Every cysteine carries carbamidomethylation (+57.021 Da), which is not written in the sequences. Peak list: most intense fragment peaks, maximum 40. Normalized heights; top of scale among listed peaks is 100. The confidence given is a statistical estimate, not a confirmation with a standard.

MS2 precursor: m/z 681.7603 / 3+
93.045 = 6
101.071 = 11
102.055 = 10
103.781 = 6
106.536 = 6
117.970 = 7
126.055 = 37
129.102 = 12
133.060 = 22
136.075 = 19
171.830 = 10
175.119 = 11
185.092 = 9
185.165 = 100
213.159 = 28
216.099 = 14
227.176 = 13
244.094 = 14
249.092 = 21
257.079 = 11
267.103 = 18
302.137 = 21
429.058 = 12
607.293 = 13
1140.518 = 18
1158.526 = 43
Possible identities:
* LLILLLGSWALFFRRPK: 0.60
* something else: 0.40
Assigned peaks: 227.176 = b2; 129.102 = y1-18

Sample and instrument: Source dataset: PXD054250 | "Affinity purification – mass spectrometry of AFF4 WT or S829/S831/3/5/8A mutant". Taxonomy: Homo sapiens. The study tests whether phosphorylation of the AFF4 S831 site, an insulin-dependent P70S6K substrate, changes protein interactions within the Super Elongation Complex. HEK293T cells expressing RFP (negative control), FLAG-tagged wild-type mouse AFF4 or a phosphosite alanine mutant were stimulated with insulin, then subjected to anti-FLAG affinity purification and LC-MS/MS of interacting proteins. Recorded for this sample: strain: HEK293T; material: cells; treatment: insulin; dose: 100 nM; time: 30 min; extract: anti-FLAG immunoprecipitation. The digesting enzyme was trypsin. These spectra were measured on Orbitrap Fusion Lumos. Note that fragments of known charge are reported as if singly charged.